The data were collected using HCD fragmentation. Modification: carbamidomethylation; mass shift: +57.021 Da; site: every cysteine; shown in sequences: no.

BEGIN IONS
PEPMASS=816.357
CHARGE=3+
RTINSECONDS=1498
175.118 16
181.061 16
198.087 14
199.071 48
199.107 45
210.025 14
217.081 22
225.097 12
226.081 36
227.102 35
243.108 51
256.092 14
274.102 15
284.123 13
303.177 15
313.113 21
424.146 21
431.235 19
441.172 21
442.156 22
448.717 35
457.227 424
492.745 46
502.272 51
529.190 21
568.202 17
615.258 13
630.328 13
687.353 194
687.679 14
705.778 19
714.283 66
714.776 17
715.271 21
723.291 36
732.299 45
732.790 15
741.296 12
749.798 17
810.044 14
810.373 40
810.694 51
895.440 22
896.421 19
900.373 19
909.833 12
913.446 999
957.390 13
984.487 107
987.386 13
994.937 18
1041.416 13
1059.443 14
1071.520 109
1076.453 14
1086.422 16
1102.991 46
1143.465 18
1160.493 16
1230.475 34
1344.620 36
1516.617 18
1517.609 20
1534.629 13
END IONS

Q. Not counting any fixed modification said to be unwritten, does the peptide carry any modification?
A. Nope.

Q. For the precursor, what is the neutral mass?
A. 2446.049 Da, calculated as (m/z − 1.00728) × 3.

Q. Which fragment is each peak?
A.
y1: 175.118
internal SE-H2O: 199.071
internal PE-CO: 199.107
internal SE: 217.081
b2-H2O: 225.097
b2-NH3: 226.081
internal PE: 227.102
b2: 243.108
internal ESG-H2O: 256.092
internal ESG: 274.102
internal PEG: 284.123
y2: 303.177
b3-NH3: 313.113
y3: 431.235
b4-H2O: 441.172
b4-NH3: 442.156
y8-NH3^2+: 448.717
y8^2+: 457.227
y9^2+: 492.745
y4: 502.272
b5-NH3: 529.190
b12-H2O^2+: 615.258
y5: 630.328
y6: 687.353
b14-H2O^2+: 723.291
b14^2+: 732.299
precursor-NH3^3+: 810.694
y8-H2O: 895.440
y8-NH3: 896.421
b18-H2O^2+: 900.373
y8: 913.446
b9-NH3: 957.390
y9: 984.487
y19^2+: 994.937
y10: 1071.520
b10-NH3: 1086.422
y21^2+: 1102.991
b11-NH3: 1143.465
b11: 1160.493
b12-NH3: 1230.475
y13: 1344.620
b15-H2O: 1516.617
b15-NH3: 1517.609
b15: 1534.629

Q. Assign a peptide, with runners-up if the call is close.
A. QNSESGEKNEGSESAPEGQAQQR - 99%

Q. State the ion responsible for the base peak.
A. The peak at m/z 913.446 comes from y8, that is, the last 8 residues (PEGQAQQR), charge 1+.